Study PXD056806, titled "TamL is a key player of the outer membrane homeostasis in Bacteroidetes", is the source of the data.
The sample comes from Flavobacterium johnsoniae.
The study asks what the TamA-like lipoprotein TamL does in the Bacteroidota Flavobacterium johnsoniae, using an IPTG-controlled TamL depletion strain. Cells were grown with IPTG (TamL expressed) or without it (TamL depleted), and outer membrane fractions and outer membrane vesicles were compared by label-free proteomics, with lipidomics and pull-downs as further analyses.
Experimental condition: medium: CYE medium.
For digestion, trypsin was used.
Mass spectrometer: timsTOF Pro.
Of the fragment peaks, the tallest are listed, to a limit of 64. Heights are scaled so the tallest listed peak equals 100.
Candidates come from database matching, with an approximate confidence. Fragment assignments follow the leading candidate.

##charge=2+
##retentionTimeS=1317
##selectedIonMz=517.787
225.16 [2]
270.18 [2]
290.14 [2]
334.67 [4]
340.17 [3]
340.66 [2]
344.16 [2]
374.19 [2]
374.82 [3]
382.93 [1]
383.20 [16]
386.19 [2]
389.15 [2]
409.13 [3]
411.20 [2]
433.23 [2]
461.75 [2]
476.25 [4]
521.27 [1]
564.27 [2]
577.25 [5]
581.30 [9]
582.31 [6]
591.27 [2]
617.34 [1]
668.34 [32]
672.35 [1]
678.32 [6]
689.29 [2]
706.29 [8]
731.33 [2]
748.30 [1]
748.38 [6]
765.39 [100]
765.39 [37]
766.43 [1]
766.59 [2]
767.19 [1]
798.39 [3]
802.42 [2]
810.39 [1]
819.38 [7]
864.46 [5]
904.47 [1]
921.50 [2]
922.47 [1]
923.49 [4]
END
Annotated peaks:
270.18,b_3
290.14,y_2
334.67,y_5(2+)
374.19,y_6-H2O(2+)
383.20,y_6(2+)
476.25,PSYK internal
581.30,y_4
617.34,b_6
668.34,y_5
765.39,y_6
864.46,y_7
Top candidate: LGVPSYKDR, confident
PTMs: none; Molecular formula: C46H75N13O14; Calculated monoisotopic mass: 1033.5556 Da; Explained intensity: 37%; Cleavages seen: 6 of 8; Peptide ends: one end was not made by the enzyme; Residues the ladder does not order: L1-G2, D8-R9